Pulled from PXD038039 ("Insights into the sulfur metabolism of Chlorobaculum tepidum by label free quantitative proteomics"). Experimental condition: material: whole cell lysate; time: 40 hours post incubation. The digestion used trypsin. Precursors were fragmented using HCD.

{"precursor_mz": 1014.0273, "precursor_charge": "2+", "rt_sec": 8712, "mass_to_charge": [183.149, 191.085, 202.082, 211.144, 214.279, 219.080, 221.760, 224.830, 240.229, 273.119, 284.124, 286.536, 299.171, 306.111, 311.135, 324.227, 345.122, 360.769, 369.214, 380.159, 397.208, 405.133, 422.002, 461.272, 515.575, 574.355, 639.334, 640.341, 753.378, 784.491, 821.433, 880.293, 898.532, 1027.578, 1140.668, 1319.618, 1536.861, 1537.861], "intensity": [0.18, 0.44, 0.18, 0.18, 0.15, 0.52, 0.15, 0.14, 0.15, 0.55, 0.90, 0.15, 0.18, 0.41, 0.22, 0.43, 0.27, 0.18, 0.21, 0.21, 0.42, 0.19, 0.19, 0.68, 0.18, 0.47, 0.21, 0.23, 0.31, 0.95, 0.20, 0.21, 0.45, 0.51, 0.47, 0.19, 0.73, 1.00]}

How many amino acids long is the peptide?
Peptide length = 19 residues.

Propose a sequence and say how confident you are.
SMSGQPGEIIENPIISNLK
Est. probability: 0.99
Alternatives: -

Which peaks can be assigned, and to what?
internal-PI-CO 183.149
a2 191.085
internal-SN 202.082
internal-PI 211.144
b2 219.080
internal-SGQ 273.119
internal-PGE 284.124
b3 306.111
internal-PII 324.227
b4-H2O 345.122
internal-PGEI 397.208
y4 461.272
y5 574.355
internal-PGEIIE 639.334
y7 784.491
y8 898.532
y9 1027.578
y10 1140.668
y14 1536.861
y14 isotope 1537.861